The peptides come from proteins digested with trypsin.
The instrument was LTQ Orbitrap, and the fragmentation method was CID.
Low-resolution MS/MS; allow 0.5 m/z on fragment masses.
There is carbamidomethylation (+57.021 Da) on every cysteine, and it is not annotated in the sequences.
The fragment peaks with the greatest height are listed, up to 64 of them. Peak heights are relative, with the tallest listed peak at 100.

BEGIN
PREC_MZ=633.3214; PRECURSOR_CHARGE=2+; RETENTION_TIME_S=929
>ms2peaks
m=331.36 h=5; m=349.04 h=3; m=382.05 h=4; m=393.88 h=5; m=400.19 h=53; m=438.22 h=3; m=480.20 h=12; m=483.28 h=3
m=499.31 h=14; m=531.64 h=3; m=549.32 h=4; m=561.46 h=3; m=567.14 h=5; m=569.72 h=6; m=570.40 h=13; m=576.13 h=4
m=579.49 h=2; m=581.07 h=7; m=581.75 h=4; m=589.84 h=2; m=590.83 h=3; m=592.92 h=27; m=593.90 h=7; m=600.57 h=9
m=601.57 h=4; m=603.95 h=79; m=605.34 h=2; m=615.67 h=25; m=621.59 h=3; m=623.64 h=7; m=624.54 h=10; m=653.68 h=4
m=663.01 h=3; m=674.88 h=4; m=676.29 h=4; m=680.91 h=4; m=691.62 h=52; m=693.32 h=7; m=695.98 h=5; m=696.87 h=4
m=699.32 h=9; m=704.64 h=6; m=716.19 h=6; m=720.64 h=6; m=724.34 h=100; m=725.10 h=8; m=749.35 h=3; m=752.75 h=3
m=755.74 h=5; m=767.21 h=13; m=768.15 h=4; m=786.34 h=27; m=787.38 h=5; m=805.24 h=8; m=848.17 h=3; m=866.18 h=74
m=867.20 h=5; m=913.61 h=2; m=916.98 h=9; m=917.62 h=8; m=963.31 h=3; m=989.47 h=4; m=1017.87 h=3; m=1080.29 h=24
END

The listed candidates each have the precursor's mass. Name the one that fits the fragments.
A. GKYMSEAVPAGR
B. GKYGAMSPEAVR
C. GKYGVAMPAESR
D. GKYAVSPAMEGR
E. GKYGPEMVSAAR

A
Matching the b and y ions to the spectrum gives 15 for A, 3 for B, 5 for C, 3 for D and 4 for E.

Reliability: high, 99%
Assignments: 349.04 b3, 400.19 y4, 480.20 b4, 499.31 y5, 549.32 b5-H2O, 567.14 b5, 570.40 y6, 624.54 prec-H2O++, 699.32 y7, 749.35 b7-H2O, 767.21 b7, 768.15 b7 isotope, 786.34 y8, 787.38 y8 isotope, 866.18 b8, 867.20 b8 isotope, 917.62 y9, 963.31 b9, 1080.29 y10